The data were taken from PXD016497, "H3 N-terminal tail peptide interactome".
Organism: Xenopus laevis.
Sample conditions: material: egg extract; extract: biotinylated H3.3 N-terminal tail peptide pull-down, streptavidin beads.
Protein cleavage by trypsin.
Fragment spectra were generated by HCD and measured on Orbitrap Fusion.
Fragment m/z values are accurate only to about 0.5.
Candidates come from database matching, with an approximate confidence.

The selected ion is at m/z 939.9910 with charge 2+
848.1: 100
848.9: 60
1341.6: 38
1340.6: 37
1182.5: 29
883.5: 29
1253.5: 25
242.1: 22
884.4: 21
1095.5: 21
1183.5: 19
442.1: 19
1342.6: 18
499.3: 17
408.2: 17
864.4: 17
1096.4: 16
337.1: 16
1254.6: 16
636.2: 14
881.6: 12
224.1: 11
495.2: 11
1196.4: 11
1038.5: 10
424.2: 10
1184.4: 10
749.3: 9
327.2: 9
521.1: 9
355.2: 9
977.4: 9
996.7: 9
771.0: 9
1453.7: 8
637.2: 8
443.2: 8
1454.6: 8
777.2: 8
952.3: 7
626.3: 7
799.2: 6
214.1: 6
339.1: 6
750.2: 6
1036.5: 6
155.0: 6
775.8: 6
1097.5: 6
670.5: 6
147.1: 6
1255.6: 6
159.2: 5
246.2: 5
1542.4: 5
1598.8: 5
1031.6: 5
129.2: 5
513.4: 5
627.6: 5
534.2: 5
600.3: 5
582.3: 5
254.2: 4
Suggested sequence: (+42.01)-AAPGSLSASGSAMLHGPVVK
Probability correct: 0.99
Bond coverage: 16 of 19 | Measured neutral mass: 1877.967 Da | Residues the ladder does not order: S11-M13, P17-V18
Identified fragments:
147.1  y1
246.2  y2
442.1  y4
499.3  y5
636.2  y6
749.3  y7
1038.5  y10
1095.5  y11
1182.5  y12
1253.5  y13
1340.6  y14
1453.7  y15
771.0  y16^2+
799.2  y17^2+
848.1  y18^2+
883.5  y19^2+
339.1  b4
626.3  b7
327.2  y3-H2O
424.2  y4-H2O
408.2  b5-H2O
521.1  b6-H2O
254.2  a3
1096.4  y11 isotope
1183.5  y12 isotope
1254.6  y13 isotope
1341.6  y14 isotope
1454.6  y15 isotope